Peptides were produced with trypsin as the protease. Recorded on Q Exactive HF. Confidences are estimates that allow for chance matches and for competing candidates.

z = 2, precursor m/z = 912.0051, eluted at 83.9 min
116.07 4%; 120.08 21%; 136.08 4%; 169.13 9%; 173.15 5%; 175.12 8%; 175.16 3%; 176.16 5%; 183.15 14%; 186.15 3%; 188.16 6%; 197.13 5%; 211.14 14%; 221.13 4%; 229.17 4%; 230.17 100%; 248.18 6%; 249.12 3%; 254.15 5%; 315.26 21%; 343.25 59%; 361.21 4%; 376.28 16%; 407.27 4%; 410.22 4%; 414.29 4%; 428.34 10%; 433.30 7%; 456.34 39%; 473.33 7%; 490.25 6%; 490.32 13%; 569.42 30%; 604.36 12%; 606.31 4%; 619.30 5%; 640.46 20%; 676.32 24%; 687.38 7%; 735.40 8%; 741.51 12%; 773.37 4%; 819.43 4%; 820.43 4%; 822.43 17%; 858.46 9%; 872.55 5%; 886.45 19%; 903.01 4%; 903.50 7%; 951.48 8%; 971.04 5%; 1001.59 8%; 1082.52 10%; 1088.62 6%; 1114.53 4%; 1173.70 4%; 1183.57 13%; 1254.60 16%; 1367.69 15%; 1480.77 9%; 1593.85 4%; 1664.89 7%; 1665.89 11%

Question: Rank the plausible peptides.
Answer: [+229.1629]-LILATMESMNGGK[+229.1629] - 0.99

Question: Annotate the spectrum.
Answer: 376.28 y1; 433.30 y2; 490.32 y3; 604.36 y4; 735.40 y5; 822.43 y6; 951.48 y7; 1082.52 y8; 1183.57 y9; 1254.60 y10; 1367.69 y11; 1480.77 y12; 343.25 b1; 456.34 b2; 569.42 b3; 640.46 b4; 741.51 b5; 872.55 b6; 1001.59 b7; 1088.62 b8; 619.30 y10-17^2; 315.26 a1; 428.34 a2; 903.01 p-18^2; 903.50 p-17^2; 230.17 whole tag

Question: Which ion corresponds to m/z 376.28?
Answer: m/z 376.28 is assigned as y1, that is, the last residue (K), charge 1+.

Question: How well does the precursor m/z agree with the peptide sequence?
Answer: Error in ppm: -7.8 (calculated m/z 912.0122).

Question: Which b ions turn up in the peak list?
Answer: b1, b2, b3, b4, b5, b6, b7 and b8.